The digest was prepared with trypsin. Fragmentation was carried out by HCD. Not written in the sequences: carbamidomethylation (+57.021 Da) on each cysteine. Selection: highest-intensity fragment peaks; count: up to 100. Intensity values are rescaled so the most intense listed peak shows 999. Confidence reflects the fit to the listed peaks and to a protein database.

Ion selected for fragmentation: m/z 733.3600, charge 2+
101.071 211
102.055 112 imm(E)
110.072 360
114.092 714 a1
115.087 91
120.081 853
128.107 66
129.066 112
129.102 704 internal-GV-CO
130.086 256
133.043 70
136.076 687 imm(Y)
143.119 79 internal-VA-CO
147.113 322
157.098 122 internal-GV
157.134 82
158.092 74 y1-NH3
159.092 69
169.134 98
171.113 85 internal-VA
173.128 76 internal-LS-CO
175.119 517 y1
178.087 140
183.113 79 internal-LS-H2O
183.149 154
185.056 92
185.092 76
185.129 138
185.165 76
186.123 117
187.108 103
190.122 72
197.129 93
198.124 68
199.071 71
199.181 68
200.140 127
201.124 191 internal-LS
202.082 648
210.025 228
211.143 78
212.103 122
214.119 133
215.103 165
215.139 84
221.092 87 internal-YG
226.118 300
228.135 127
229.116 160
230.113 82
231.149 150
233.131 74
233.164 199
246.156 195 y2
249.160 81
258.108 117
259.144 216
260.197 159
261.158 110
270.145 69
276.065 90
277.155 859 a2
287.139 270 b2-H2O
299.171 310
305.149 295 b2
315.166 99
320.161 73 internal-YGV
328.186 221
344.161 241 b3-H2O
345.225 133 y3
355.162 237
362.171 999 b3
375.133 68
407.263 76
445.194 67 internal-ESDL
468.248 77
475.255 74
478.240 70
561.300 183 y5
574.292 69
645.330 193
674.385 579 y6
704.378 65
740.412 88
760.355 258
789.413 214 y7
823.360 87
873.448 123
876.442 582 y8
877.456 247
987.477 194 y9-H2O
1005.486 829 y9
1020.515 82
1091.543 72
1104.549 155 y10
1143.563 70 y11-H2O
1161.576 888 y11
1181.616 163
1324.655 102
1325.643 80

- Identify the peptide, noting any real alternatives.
  (ac)-VYGVESDLSEVAR 99%

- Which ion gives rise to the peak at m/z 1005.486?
  The annotation at m/z 1005.486 is y9, which stands for the last 9 residues (ESDLSEVAR), charge 1+.

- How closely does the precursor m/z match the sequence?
  The theoretical m/z is 733.3621, which gives an error of -2.9 ppm.

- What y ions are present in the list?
  y1, y2, y3, y5, y6, y7, y8, y9, y10 and y11.